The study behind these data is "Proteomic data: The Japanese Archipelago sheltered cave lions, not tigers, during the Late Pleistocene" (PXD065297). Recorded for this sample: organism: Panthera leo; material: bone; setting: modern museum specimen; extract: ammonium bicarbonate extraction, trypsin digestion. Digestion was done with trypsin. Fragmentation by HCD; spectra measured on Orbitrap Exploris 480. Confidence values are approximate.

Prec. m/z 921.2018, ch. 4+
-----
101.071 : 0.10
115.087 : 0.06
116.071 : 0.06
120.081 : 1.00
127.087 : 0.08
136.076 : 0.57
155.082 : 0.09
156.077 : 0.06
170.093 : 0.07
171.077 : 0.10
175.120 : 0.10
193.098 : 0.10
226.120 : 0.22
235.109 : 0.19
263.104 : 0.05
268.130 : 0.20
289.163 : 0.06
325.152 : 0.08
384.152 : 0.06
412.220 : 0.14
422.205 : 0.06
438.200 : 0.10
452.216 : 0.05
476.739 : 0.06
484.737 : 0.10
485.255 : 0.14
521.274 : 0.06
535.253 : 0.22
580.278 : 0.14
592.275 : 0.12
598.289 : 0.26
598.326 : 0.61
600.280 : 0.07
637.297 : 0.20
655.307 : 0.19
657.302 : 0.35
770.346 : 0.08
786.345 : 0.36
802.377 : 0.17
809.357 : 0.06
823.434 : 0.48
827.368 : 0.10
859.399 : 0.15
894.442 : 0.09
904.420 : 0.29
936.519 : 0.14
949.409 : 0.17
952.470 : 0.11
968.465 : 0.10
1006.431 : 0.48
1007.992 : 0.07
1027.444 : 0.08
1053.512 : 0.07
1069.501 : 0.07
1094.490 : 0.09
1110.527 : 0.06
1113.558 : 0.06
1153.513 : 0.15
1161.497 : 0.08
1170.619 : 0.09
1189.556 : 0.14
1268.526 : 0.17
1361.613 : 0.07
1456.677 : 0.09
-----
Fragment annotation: y5 at 598.326, y7 +PQ at 823.434, y7++ at 412.220, y8 +L at 936.519, y10 +SF at 1170.619, y21++ at 1113.558, b7 at 598.289, b8 +G at 655.307, b14 at 1189.556, b17 +P[Oxidation]PG at 1456.677, y19-NH3++ at 1007.992, b5-H2O at 384.152, b7-H2O at 580.278, b8-H2O at 637.297, b11-H2O at 904.420, internal AGP at 226.120, internal GPP[Oxidation] at 268.130, internal GPP[Oxidation]G at 325.152, internal P[Oxidation]GPP[Oxidation]G at 438.200, internal PPQE at 452.216, internal PVGPP[Oxidation]G at 521.274, internal PP[Oxidation]GPP[Oxidation]G at 535.253, imm. Q at 101.071, imm. F at 120.081
Rank 1: TGDAGPVGPP[Oxidation]GPP[Oxidation]GP[Oxidation]PGPPGPPSGGFDFSFLPQPPQEK
Probability: 20%
Alternatives: TGDAGPVGP[Oxidation]PGPP[Oxidation]GPP[Oxidation]GPPGPPSGGFDFSFLPQPPQEK (confidence 20%)